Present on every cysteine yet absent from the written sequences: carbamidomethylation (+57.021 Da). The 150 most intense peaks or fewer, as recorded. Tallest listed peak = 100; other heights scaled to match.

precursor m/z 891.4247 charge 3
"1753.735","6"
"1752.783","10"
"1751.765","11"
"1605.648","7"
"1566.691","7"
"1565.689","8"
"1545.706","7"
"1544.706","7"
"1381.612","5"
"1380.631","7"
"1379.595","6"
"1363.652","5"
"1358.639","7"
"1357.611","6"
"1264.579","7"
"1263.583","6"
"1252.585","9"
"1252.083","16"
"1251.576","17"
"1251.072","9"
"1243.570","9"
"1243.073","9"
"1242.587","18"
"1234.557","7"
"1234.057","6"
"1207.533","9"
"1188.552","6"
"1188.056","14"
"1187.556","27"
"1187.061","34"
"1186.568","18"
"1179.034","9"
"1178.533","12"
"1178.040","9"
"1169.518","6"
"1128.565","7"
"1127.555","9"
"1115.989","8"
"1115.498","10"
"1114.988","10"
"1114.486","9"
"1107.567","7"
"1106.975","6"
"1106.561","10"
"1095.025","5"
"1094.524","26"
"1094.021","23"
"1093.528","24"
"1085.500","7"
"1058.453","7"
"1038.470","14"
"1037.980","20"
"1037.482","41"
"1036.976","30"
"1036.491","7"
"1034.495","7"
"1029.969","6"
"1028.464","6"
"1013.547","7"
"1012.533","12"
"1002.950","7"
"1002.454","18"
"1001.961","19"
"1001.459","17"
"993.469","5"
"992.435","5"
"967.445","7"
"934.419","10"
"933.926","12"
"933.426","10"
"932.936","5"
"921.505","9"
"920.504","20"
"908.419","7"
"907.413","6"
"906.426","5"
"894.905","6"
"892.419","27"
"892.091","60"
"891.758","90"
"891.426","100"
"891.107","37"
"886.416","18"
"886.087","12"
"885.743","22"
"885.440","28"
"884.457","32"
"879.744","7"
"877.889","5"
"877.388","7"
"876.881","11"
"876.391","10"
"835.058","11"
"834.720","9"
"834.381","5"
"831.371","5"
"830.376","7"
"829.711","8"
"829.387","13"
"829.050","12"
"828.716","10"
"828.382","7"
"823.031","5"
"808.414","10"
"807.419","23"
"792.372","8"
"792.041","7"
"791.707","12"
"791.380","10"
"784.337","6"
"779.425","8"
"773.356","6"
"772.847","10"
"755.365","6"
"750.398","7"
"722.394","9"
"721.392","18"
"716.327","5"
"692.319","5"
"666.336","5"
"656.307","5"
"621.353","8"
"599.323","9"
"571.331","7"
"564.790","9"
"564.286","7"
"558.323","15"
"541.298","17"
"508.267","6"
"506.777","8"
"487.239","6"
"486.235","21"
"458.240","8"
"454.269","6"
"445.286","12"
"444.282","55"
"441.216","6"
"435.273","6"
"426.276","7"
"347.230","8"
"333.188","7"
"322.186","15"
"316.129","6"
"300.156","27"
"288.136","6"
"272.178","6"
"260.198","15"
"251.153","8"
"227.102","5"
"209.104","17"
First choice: GLEWLAHIWWNDDKYYNPSLK, carrying an aluminium ion in place of three protons (+23.958 Da) at an undetermined site (90%)
From protein: Immunoglobulin heavy variable V8-5 (Ighv8-5, A0A0A6YY60); Residues: 65-85; Protein's organism: Mus musculus; Measured neutral mass: 2671.252 Da
Peak labels: 260.20 y2 +LK, 347.23 y3 +S, 444.28 y4 +P, 558.32 y5 +N, 721.39 y6 +Y, 884.46 y7 +Y, 1012.53 y8 +K, 506.78 y8++, 1127.56 y9 +D, 564.29 y9++, 876.88 y13++, 933.43 y14++ +I, 1187.06 y18++, 791.71 y18+++, 1251.58 y19++ +E, 834.72 y19+++, 300.16 b3 +GLE, 486.24 b4 +W, 599.32 b5 +L, 807.42 b7 +AH, 920.50 b8 +I, 1106.56 b9 +W, 894.91 b14++, 1263.58 b20++, 426.28 y4-H2O, 541.30 y5-NH3, 1028.46 y16-H2O++, 1085.50 y17-NH3++, 1178.04 y18-H2O++, 1242.59 y19-H2O++, 1243.07 y19-NH3++, 967.45 b15-H2O++, 458.24 a4, 779.43 a7, 885.74 precursor-NH3+++, 891.43 precursor+++, 209.10 internal AH, 251.15 internal HI, 288.14 internal EW-CO, 316.13 internal EW, 322.19 internal LAH, 435.27 internal LAHI, 508.27 internal WLAH, 445.29 y4 M+1, 487.24 b4 M+1, 564.79 y9++ M+1, 722.39 y6 M+1, 792.04 y18+++ M+1, 792.37 y18+++ M+2, 835.06 y19+++ M+1, 877.39 y13++ M+1, 877.89 y13++ M+2, 891.76 precursor+++ M+1, 892.09 precursor+++ M+2, 892.42 precursor+++ M+3, 921.51 b8 M+1, 933.93 y14++ M+1, 1107.57 b9 M+1, 1128.57 y9 M+1, 1178.53 y18-H2O++ M+1, 1179.03 y18-H2O++ M+2, 1187.56 y18++ M+1, 1188.06 y18++ M+2, 1188.55 y18++ M+3, 1243.57 y19-NH3++ M+1, 1252.08 y19++ M+1, 1252.59 y19++ M+2

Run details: The sample analysed here came from Mus musculus. Peptides were generated by digestion with trypsin. MS instrument: Q Exactive HF | fragmentation: HCD.